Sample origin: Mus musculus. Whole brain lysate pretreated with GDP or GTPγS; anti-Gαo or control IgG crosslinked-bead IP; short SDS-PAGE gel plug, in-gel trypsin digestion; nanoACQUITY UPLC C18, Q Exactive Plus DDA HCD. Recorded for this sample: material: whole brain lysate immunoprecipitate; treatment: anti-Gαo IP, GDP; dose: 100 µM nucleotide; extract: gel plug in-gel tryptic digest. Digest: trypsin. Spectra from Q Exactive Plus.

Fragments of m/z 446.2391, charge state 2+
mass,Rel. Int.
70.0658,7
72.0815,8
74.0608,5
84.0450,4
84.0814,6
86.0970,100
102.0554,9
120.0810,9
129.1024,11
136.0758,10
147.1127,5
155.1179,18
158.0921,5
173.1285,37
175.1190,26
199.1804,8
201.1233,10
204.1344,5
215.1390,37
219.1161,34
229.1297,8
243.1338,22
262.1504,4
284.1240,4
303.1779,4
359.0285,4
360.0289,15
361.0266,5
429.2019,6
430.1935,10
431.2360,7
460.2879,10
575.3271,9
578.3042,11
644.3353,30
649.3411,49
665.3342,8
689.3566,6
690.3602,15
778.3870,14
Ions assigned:
175.12  y1+ +R
303.18  y2+ +Q
431.24  y3+ +Q
578.30  y4+ +F
649.34  y5+ +A
778.39  y6+ +E
243.13  b2+ +LE
158.09  y1-NH3+
215.14  a2+
84.05  immonium E-H2O
86.10  immonium L/I
102.06  immonium E
120.08  immonium F
Interpretation: LEAFQQR
Conf.: firm, 99%
Elemental formula: C39H62N12O12; Theoretical neutral mass: 890.4610 Da; Precursor error: +2.9 ppm; Bonds covered: 6 of 6; Precursor neutral mass: 890.464 Da; Order taken from the database: none